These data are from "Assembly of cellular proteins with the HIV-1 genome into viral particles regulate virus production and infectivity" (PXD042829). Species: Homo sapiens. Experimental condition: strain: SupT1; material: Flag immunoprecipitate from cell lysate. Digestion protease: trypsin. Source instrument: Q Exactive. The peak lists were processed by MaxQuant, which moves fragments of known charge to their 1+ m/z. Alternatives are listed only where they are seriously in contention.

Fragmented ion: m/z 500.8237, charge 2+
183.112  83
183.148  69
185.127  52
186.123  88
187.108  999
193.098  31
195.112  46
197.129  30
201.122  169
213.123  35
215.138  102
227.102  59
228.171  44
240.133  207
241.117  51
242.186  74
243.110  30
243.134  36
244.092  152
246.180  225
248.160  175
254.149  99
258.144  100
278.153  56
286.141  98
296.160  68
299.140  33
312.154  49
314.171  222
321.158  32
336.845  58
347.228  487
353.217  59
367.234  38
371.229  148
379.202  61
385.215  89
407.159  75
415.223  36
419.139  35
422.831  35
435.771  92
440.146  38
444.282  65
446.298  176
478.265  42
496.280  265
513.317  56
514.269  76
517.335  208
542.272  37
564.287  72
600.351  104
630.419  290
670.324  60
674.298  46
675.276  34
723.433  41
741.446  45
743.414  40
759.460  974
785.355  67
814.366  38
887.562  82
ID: IKEIAVTVK
Reliability: confident, 99%
Competing matches: none
Modified residues: none; Theoretical neutral mass: 999.6328 Da; Precursor mass error: +0.0 ppm; Explained intensity: 44%; Taxon: Homo sapiens; Measured neutral mass: 999.633 Da; Stretches of unproven order: V8-K9
Explained peaks: 215.14: y4-NH3++ | 228.17: y2-H2O | 242.19: b2 | 246.18: y2 | 296.16: int(EIA-H2O) | 314.17: int(EIA) | 347.23: y3 | 353.22: b3-H2O | 371.23: b3 | 435.77: y8-NH3++ | 444.28: y8++ | 446.30: y4 | 517.34: y5 | 630.42: y6 | 741.45: y7-H2O | 759.46: y7 | 887.56: y8